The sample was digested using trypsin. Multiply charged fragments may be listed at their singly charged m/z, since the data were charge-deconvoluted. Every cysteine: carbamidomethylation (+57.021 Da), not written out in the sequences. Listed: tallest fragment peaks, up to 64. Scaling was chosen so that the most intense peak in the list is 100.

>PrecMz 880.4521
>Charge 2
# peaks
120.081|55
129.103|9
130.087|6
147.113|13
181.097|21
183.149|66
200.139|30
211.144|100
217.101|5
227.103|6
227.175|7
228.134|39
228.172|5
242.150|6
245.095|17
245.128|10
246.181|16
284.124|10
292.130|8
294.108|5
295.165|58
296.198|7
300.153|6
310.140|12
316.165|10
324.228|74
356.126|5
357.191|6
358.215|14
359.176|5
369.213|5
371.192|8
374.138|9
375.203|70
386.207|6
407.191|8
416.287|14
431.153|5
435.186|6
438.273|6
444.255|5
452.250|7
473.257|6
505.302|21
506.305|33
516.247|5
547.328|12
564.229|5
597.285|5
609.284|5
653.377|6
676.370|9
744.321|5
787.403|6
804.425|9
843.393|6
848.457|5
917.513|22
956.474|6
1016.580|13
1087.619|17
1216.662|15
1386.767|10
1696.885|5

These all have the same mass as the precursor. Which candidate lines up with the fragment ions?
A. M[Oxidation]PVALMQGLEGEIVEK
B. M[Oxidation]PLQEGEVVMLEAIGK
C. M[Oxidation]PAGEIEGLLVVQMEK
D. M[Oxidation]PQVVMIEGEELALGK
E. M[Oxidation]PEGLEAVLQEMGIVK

E fits best.

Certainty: near certain
What each peak is: 917.51 is y8, 181.10 is b2-CH4SO, 245.10 is b2, 1087.62 is y10, 246.18 is y2, 1216.66 is y11, 416.29 is y4, 147.11 is y1, 1016.58 is y9, 310.14 is b3-CH4SO, 547.33 is y5, 1386.77 is y13, 284.12 is int(PEG), 804.43 is y7, 676.37 is y6, 374.14 is b3, 129.10 is y1-H2O, 371.19 is int(LQE), 843.39 is b8, 130.09 is y1-NH3, 787.40 is y7-NH3, 300.15 is int(EGL), 956.47 is b9, 356.13 is b3-H2O, 217.10 is a2, 597.29 is int(PEGLEA), 848.46 is prec-CH4SO 2+, 228.17 is y2-H2O, 744.32 is b7, 609.28 is b6-CH4SO